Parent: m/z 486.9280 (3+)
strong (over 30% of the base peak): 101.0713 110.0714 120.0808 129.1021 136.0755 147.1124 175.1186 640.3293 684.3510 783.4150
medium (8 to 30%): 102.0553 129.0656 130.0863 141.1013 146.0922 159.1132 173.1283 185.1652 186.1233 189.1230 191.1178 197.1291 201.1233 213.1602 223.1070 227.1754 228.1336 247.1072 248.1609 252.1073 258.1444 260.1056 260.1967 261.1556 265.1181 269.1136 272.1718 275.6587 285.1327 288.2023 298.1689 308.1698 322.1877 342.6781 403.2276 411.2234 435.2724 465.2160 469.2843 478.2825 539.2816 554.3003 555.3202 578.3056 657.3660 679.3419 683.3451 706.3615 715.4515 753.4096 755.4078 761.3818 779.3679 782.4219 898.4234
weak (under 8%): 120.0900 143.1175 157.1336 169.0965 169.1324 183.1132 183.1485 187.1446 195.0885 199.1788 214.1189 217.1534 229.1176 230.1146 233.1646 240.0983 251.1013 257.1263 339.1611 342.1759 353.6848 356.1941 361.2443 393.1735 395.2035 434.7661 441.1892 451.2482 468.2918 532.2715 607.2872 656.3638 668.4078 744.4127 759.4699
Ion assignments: imm. Q 101.0713; imm. H 110.0714; y1-H2O 129.1021; y1-NH3 130.0863; imm. Y 136.0755; y1 147.1124; a2 186.1233; b2 214.1189; int TGA 230.1146; y2 248.1609; b6++ 353.6848; int NIQ 356.1941; int TGAY 393.1735; y3 411.2234; b4 465.2160; y5 539.2816; b5 578.3056; y6 640.3293; b6 706.3615; y7 753.4096
Candidates:
  VNHNIQITGAYTK | high
PTMs: none
Chemical formula: C64H103N19O20
Calculated monoisotopic mass: 1457.7627 Da
Mass error: -0.3 ppm
Share of listed intensity explained: 30%
Bonds covered: 9 of 12
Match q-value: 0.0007
Neutral mass: 1457.762 Da

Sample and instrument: Protease for the digest: trypsin. Peptide fragmentation: HCD.